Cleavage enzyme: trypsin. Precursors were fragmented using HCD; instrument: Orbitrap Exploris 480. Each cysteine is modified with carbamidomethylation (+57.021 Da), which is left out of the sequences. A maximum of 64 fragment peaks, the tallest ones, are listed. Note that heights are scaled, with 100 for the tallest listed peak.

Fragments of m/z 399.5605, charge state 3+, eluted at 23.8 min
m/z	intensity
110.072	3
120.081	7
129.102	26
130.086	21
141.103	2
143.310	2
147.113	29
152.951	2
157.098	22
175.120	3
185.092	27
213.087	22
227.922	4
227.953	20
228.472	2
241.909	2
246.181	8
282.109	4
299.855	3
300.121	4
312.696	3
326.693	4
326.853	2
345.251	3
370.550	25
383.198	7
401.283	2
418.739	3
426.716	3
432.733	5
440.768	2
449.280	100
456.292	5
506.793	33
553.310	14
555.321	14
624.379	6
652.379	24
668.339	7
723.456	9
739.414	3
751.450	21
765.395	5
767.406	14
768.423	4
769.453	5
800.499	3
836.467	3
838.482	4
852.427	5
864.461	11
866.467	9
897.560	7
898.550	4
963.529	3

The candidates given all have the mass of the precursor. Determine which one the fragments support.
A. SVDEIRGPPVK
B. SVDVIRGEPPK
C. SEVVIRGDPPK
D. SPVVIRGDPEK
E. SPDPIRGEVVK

Option E. b and y ions that find a matching peak: 3 for A, 2 for B, 2 for C, 4 for D and 12 for E.

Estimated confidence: 0.99
Annotated peaks: 147.113 y(1), 246.181 y(2), 345.251 y(3), 800.499 y(7), 897.560 y(8), 449.280 y(8)^2+, 299.855 y(8)^3+, 506.793 y(9)^2+, 555.321 y(10)^2+, 370.550 y(10)^3+, 185.092 b(2), 300.121 b(3), 852.427 b(8), 426.716 b(8)^2+, 129.102 y(1)-H2O, 130.086 y(1)-NH3, 440.768 y(8)-NH3^2+, 282.109 b(3)-H2O, 157.098 a(2), 213.087 int PD, 553.310 int PIRGE, 652.379 int PIRGEV